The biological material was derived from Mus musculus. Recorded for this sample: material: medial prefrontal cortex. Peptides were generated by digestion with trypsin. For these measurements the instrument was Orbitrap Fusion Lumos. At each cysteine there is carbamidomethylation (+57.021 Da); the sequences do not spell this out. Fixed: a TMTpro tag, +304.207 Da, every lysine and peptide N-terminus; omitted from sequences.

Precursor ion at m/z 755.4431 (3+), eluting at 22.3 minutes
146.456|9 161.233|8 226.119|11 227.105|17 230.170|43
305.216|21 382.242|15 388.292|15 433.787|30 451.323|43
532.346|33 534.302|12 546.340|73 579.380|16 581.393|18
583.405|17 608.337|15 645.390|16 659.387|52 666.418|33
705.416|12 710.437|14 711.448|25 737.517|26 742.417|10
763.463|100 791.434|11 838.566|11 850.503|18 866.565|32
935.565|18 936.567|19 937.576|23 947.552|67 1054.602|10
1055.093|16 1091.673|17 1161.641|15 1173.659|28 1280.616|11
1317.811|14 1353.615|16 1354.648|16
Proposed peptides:
#1 KEPQPEPSPSQK (99%)
Chemical formula: C82[13C]21H169N19[15N]6O30
Protein match: Potassium voltage-gated channel subfamily KQT member 2 (Kcnq2, Q9Z351)
Measured neutral mass: 2263.307 Da
Residues whose order the peaks leave open: P3-Q4, P5-E6
Annotated peaks:
m/z 451.323: y1
m/z 579.380: y2
m/z 666.418: y3
m/z 763.463: y4
m/z 382.242: y4^2+
m/z 850.503: y5
m/z 947.552: y6
m/z 1173.659: y8
m/z 737.517: b1
m/z 866.565: b2
m/z 433.787: b2^2+
m/z 1091.673: b4
m/z 546.340: b4^2+
m/z 659.387: b6^2+
m/z 742.417: b8-H2O^2+
m/z 791.434: b9-NH3^2+
m/z 838.566: a2
m/z 226.119: internal PQ
m/z 227.105: internal EP
m/z 305.216: intact tag